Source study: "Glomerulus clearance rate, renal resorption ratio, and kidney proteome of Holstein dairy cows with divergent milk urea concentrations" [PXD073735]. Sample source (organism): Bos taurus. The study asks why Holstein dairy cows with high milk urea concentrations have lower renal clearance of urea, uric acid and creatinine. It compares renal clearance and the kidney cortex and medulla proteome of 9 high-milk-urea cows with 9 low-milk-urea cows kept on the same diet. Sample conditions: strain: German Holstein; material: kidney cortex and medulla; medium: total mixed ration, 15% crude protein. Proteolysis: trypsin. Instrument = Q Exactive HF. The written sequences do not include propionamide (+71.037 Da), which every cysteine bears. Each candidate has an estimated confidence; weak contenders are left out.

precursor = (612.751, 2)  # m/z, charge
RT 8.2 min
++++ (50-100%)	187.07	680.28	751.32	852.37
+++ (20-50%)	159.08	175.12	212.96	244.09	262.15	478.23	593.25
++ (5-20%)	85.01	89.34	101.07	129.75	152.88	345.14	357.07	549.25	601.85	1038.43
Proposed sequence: ADGETASDSESR - 99%
Mods: none | Elemental formula: C45H73N15O25 | Share of listed intensity explained: 74% | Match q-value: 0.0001 | Residues whose order the peaks leave open: A1-D2, S9-E10
Matched peaks:
y1: 175.12
y2: 262.15
y4: 478.23
y5: 593.25
y6: 680.28
y7: 751.32
y8: 852.37
y10: 1038.43
b2: 187.07
b3: 244.09
a2: 159.08